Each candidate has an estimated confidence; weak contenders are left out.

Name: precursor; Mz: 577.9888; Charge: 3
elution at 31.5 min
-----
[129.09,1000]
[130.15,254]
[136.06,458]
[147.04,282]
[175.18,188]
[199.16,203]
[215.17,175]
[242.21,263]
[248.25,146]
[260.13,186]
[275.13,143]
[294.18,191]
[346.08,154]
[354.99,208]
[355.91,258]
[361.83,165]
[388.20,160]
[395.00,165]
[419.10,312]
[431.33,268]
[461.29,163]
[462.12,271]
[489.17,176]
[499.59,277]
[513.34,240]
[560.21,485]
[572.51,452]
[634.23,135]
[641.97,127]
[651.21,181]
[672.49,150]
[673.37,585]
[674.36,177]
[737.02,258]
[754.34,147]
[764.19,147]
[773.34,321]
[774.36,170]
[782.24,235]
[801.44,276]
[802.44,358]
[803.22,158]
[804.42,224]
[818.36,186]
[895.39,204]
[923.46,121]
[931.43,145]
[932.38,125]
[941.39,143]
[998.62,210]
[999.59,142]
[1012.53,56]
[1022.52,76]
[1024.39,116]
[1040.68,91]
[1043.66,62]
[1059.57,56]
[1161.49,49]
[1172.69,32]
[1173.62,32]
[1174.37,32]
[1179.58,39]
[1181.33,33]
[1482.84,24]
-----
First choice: KGDSTAEELKLATQLK (near certain, 99%)
Elemental formula: C74H130N20O27 | Mass error: +1.8 ppm | Share of listed intensity explained: 38% | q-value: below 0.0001 | Observed mass: 1730.945 Da
Peak labels: 129.09 = y1-H2O, 147.04 = y1, 242.21 = y2-H2O, 260.13 = y2, 388.20 = y3, 489.17 = b5 or y4, 513.34 = y9-H2O²⁺, 560.21 = b6 or y5, 673.37 = y6, 674.36 = y6 13C, 737.02 = b14²⁺, 801.44 = y7, 802.44 = y15²⁺, 818.36 = b8, 931.43 = b9, 1043.66 = y9, 1059.57 = b10

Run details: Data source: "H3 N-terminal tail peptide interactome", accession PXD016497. The sample was obtained from Xenopus laevis. Recorded for this sample: material: egg extract; extract: biotinylated H3.3 N-terminal tail peptide pull-down, streptavidin beads. Proteins were subjected to digestion with trypsin. The peptide ions were fragmented by HCD; the mass spectrometer was Orbitrap Fusion. Fragment masses are of low resolution, good to about 0.5 m/z.